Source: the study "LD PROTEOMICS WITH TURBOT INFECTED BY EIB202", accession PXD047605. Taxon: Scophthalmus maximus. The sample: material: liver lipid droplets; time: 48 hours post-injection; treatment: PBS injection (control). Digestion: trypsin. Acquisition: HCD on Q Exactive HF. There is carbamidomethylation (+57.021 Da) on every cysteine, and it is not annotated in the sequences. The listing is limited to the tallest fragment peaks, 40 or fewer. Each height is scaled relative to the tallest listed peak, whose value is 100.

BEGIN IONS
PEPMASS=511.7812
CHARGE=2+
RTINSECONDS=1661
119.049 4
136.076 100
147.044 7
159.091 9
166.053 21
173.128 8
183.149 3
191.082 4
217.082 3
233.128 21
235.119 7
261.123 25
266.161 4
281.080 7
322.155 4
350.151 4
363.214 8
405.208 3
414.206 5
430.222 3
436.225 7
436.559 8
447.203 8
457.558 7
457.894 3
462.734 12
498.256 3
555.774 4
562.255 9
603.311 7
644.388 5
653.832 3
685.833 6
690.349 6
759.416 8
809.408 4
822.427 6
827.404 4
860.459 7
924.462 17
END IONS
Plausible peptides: {"SLYNVEGLK": 0.60}
Precursor neutral mass: 1021.548 Da
Matched peaks: 136.076 [immonium Y], 173.128 [a2+], 822.427 [y7+]
Likely also present: YPYWPHKPIADM(ox), 3+, precursor 511.91. Ions: 166.053 [y1+], 261.123 [b2+], 281.080 [y2+], 562.255 [y5+], 690.349 [y6+], 827.404 [y7+], 924.462 [y8+]